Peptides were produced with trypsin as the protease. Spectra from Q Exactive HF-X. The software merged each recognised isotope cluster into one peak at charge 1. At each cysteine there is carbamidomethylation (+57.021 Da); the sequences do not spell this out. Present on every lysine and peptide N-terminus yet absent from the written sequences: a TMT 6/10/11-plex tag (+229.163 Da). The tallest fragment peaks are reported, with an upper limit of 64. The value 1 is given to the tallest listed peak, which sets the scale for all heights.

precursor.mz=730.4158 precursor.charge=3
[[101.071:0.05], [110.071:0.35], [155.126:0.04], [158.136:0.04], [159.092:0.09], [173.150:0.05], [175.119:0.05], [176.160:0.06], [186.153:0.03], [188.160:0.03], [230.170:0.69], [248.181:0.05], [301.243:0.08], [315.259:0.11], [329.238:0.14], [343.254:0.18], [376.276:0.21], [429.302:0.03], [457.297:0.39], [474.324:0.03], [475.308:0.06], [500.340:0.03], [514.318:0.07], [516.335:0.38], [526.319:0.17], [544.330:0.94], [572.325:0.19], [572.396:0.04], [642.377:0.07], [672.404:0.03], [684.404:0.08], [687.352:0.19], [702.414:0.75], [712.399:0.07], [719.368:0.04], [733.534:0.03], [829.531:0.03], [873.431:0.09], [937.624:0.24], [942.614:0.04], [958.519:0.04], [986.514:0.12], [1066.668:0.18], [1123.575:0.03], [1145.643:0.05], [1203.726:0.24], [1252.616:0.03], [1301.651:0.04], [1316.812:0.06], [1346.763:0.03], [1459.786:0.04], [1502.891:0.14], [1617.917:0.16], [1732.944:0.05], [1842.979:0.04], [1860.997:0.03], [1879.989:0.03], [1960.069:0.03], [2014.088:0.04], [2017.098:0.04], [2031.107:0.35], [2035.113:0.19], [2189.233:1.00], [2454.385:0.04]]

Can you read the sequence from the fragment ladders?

At charge 3+, a precursor m/z of 730.4158 gives a neutral mass of 2188.226 Da.

y series read C-terminus first; origin at water plus a proton (19.018):
y1 376.276: +357.258 = K(+229.16)
y2 733.534: +357.258 = K(+229.16)
y4 937.624: +204.090 = a gap that may be F + G (this step gives no order)
y5 1066.668: +129.044 = E
y6 1203.726: +137.058 = H
y7 1316.812: +113.086 = L/I
y8 1502.891: +186.079 = W
y9 1617.917: +115.026 = D
y10 1732.944: +115.027 = a gap consistent with D
y11 1860.997: +128.053 = Q
Mass difference, last y ion to MH+: 328.24 = V with the terminal +229.16

Reading the b ions from the N-terminus, with a proton (1.007) as the start:
b1 329.238: +328.231 = V with the terminal +229.16
b2 457.297: +128.059 = Q
b3 572.325: +115.028 = a gap consistent with D
b4 687.352: +115.027 = D
b5 873.431: +186.079 = W
b6 986.514: +113.083 = L/I
b7 1123.575: +137.061 = H
b8 1252.616: +129.041 = E

Sequence with mass gaps: VQ[115.028]DWLHE[204.090]KK. I and L are not distinguished.

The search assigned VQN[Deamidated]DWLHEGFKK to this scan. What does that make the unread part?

N[Deamidated] weighs 115.027, for the gap of 115.028.
GF weighs 204.090, for the gap of 204.090.
Total: 2188.225 Da calculated, 2188.226 Da from the precursor.

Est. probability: 99%
Fragment ions:
* 101.071 = Imm-Q
* 110.071 = Imm-H
* 159.092 = Imm-W
* 230.170 = cleaved tag
* 301.243 = a1
* 329.238 = b1
* 376.276 = y1
* 429.302 = a2
* 457.297 = b2
* 544.330 = a3
* 572.325 = b3
* 687.352 = b4
* 733.534 = y2
* 873.431 = b5
* 937.624 = y4
* 958.519 = a6
* 986.514 = b6
* 1066.668 = y5
* 1123.575 = b7
* 1203.726 = y6
* 1252.616 = b8
* 1316.812 = y7
* 1502.891 = y8
* 1617.917 = y9
* 1732.944 = y10
* 1842.979 = y11-H2O
* 1860.997 = y11
* 2189.233 = parent